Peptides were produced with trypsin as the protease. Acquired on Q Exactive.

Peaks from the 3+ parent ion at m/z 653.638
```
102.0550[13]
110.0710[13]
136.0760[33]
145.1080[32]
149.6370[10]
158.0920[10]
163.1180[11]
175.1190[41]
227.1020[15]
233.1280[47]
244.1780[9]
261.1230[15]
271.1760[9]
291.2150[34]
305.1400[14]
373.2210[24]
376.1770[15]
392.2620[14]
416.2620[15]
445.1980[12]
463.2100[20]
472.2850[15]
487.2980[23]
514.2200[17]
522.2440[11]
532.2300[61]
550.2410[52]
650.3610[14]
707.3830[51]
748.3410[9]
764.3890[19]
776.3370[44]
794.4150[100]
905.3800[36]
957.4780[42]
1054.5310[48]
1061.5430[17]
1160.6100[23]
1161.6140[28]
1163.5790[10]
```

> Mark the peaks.
102.0550,imm. E
136.0760,imm. Y
145.1080,tag ion
158.0920,y1-NH3
175.1190,y1
227.1020,internal PE
233.1280,internal PY-CO
261.1230,internal PY
271.1760,y2-NH3
305.1400,b1
376.1770,b2
416.2620,y4
445.1980,b3-H2O
463.2100,b3
487.2980,y5
522.2440,a4
532.2300,b4-H2O
550.2410,b4
650.3610,y6
707.3830,y7
748.3410,a6
776.3370,b6
794.4150,y8
905.3800,b7
957.4780,y9
1054.5310,y10

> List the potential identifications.
[+144.1021]-C[+57.0215]ASSPEEPYSGYAGALR, probability 99%